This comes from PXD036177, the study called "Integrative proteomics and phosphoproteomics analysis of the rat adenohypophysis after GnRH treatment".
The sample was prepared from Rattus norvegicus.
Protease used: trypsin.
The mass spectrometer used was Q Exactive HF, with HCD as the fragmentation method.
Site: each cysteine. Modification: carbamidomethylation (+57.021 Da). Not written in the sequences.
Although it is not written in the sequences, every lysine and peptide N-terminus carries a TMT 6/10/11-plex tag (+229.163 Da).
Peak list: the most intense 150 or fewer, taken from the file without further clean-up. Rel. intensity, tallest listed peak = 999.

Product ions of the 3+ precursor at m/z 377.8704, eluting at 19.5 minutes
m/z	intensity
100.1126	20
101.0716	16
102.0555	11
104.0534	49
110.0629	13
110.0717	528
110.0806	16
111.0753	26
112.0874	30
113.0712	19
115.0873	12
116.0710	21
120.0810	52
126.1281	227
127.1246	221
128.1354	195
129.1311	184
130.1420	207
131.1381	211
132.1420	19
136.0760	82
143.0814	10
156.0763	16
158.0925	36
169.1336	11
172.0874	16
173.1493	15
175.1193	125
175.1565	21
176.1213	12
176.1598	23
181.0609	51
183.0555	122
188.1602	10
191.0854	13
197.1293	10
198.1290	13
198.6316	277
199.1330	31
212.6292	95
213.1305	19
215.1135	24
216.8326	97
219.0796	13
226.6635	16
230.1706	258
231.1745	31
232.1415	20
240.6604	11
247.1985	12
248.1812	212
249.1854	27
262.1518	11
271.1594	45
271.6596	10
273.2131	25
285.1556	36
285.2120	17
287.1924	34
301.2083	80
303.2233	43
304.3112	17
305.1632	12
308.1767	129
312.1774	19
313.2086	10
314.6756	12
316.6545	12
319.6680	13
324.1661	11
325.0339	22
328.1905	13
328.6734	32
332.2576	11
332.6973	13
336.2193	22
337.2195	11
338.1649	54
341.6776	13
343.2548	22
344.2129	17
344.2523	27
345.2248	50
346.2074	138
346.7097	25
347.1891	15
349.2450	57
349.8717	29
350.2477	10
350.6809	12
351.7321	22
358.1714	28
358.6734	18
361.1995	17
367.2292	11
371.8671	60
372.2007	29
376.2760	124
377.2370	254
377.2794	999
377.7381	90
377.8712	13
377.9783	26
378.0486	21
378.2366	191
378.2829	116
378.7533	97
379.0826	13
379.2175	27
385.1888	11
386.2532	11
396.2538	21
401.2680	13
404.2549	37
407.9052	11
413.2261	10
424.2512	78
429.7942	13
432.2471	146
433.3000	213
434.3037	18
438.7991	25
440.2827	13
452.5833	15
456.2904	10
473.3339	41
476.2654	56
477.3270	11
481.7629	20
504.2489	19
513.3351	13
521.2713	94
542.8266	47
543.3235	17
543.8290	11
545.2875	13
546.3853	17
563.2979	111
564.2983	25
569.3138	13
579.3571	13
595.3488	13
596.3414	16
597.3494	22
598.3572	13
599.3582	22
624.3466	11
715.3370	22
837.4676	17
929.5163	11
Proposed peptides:
1. AMHSMLGR: very high
Modified residues: only the fixed ones
Chemical formula: C44[13C]4H83N14[15N]O12S2
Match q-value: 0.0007
From protein: Mitochondrial intermediate peptidase (Mipep, Q01992)
Species: Rattus norvegicus
Measured neutral mass: 1130.589 Da
Peptide ends: one end was not made by the enzyme
Peak identities: immonium M (104.0534), immonium H (110.0717), immonium H+i (111.0753), immonium R-NH3 (112.0874), reporter ion (126.1281), reporter ion (127.1246), reporter ion (128.1354), reporter ion (129.1311), reporter ion (130.1420), reporter ion (131.1381), reporter ion+i (132.1420), y1-NH3 (158.0925), y1 (175.1193), y1+i (176.1213), y2-NH3 (215.1135), cleaved tag (230.1706), cleaved tag+i (231.1745), y2 (232.1415), a1 (273.2131), b3^2 (285.1556), b1 (301.2083), b4-H2O^2 (319.6680), b4^2 (328.6734), y6-H2O^2 (341.6776), y3 (345.2248), y6^2 (350.6809), parent-H2O^3 (371.8671), parent-H2O^3+i (372.2007), parent^3 (377.8712), b5-H2O^2 (385.1888), a2 (404.2549), b2 (432.2471), y4 (476.2654), y5-H2O (545.2875), y5 (563.2979), y5+i (564.2983), b3 (569.3138)